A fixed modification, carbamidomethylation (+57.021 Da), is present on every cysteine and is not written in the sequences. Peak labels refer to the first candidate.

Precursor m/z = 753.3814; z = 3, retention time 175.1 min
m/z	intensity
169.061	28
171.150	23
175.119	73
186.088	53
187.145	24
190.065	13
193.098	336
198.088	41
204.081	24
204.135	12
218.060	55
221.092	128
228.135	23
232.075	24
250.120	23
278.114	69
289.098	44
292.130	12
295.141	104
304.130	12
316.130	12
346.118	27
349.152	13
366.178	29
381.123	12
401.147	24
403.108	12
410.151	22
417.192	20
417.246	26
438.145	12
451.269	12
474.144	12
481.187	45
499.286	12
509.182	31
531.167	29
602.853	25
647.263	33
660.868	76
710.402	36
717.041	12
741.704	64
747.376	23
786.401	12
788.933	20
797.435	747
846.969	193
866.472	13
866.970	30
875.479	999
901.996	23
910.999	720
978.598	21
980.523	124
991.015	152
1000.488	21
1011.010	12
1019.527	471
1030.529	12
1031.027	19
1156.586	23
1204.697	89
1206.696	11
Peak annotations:
mz,ion
175.119,y1 +R
417.246,y3 +LE
660.868,y11++
710.402,y12++ +V
797.435,y14++ +SS
846.969,y15++ +V
875.479,y16++ +G
910.999,y17++ +A
991.015,y18++ +C
1019.527,y19++ +G
221.092,b2 +GY
278.114,b3 +G
438.145,b4 +C
509.182,b5 +A
866.472,y16-H2O++
866.970,y16-NH3++
901.996,y17-H2O++
1011.010,y19-NH3++
647.263,b7-H2O
193.098,a2
250.120,a3
410.151,a4
481.187,a5
747.376,precursor-H2O+++
190.065,GC-CO internal
204.081,CA-CO internal
218.060,GC internal
228.135,AGV internal
232.075,CA internal
289.098,GCA internal
292.130,AYG internal
346.118,GCAG internal
381.123,YGC internal
Proposed peptide: GYGCAGVSSVAYGLLTRELER [99%]
Formula: C97H156N28O32S
Backbone bonds with an ion: 10 of 20
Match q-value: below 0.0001
Source protein: Glutaryl-CoA dehydrogenase, mitochondrial (Gcdh, Q60759)
Residues: 112-132
Protein's organism: Mus musculus
Observed mass: 2257.122 Da
Residues the ladder does not order: G1-Y2, A11-E18, L19-E20

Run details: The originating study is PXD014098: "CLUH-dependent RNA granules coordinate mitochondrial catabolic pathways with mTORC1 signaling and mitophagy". In terms of species, the sample is from Mus musculus. The sample: material: primary hepatocytes; genotype: liver-specific Cluh knockout. Enzyme used for proteolysis: trypsin. Instrument used: Q Exactive. Fragmentation used: HCD.